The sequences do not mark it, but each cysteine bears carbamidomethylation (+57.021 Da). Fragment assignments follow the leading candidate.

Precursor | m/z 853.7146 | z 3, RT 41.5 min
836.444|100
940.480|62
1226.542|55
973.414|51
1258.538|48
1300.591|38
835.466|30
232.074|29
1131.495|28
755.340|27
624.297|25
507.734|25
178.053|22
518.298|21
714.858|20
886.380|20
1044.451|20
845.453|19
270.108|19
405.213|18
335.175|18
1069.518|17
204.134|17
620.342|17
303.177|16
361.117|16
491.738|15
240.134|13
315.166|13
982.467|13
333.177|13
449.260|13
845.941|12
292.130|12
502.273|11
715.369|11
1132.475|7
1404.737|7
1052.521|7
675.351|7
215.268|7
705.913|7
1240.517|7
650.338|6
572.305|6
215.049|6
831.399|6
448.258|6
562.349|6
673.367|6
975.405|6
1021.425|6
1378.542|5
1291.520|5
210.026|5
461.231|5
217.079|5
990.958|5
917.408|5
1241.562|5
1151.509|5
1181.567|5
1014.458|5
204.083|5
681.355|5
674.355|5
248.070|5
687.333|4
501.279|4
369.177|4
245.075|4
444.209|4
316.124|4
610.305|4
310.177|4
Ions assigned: 204.134 [y_2 +GK]; 333.177 [y_3 +E]; 461.231 [y_4 +Q]; 624.297 [y_5 +Y]; 755.340 [y_6 +M]; 886.380 [y_7 +M]; 973.414 [y_8 +S]; 1044.451 [y_9 +A]; 1131.495 [y_10 +S]; 1291.520 [y_11 +C]; 1378.542 [y_12 +S]; 1021.425 [y_18(2+)]; 1151.509 [y_20(2+) +LF]; 518.298 [b_4]; 681.355 [b_5 +Y]; 1052.521 [b_9]; 1181.567 [b_10 +E]; 315.166 [y_3-H2O]; 444.209 [y_4-NH3]; 240.134 [b_2-H2O]; 501.279 [b_4-NH3]
First choice: KELFYKADGESCSASMMYQEGK (0.99)
PTMs: only the fixed ones
Molecular formula: C109H167N27O38S3
Theoretical neutral mass: 2558.1127 Da
Error: +3.6 ppm
Explained intensity: 27%
Protein's organism: Homo sapiens

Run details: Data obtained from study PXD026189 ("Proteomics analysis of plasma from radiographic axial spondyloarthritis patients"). Derived from Homo sapiens. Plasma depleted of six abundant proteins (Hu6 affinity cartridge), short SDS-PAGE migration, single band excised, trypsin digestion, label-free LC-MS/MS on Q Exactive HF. Sample details: material: depleted plasma; treatment: adalimumab; clinical group: axial spondyloarthritis, non-responder. The enzyme used for digestion was trypsin. Tandem mass spectra were obtained on Q Exactive HF.